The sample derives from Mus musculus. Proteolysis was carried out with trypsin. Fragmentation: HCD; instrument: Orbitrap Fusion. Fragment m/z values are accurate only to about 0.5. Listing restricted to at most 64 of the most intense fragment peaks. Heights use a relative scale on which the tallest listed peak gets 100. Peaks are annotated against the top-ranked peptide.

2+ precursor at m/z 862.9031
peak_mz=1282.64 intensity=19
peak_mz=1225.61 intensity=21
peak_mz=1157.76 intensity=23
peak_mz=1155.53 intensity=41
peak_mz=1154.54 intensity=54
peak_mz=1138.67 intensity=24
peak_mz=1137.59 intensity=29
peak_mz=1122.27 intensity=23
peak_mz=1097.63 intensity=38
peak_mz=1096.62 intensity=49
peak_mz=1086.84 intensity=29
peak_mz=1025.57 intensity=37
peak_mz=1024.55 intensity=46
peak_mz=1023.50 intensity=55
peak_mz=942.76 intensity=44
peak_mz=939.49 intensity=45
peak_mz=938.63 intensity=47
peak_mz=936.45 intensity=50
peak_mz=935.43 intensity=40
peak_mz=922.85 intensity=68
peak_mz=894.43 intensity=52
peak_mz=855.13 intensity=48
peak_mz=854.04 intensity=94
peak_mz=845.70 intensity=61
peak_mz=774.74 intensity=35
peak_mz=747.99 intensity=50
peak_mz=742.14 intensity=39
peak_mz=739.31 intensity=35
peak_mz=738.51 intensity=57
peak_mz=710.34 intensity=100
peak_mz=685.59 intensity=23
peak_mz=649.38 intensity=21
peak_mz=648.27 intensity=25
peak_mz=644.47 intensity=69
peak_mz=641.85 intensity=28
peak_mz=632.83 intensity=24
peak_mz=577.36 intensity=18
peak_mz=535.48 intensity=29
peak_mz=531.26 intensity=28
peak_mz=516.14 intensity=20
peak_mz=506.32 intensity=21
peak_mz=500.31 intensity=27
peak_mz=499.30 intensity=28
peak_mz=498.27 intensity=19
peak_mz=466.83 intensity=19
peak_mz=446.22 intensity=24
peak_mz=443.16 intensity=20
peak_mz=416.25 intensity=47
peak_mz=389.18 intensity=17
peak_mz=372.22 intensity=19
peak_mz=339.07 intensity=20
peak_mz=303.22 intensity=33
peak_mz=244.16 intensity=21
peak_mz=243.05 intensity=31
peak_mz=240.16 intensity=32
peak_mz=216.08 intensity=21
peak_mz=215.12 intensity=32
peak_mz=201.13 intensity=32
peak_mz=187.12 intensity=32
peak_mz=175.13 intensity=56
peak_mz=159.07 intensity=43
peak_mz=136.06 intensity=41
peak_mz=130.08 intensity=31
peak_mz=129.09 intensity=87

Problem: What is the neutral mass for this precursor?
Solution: Using (m/z − 1.00728) × 2, the mass is 1723.792 Da.

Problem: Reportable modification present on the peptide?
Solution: No reportable modification.

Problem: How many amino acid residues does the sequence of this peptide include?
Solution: 14 residues in total.

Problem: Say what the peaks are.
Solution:
parent-H2O^2 854.04
y1 175.13
y8 1023.50
y9 1154.54
y7 894.43
y3-H2O or b7^2 416.25
y9 M+1 1155.53
y12^2 742.14
y2 303.22
a2 215.12
b2 243.05
y9-NH3 1137.59
y4 535.48
y10^2 641.85
y5 648.27
y9-NH3 M+1 1138.67
y10-H2O^2 632.83
b4 443.16
y10 1282.64

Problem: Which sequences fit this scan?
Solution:
1) ELAEKMEMDLTMQR (prob. 99%)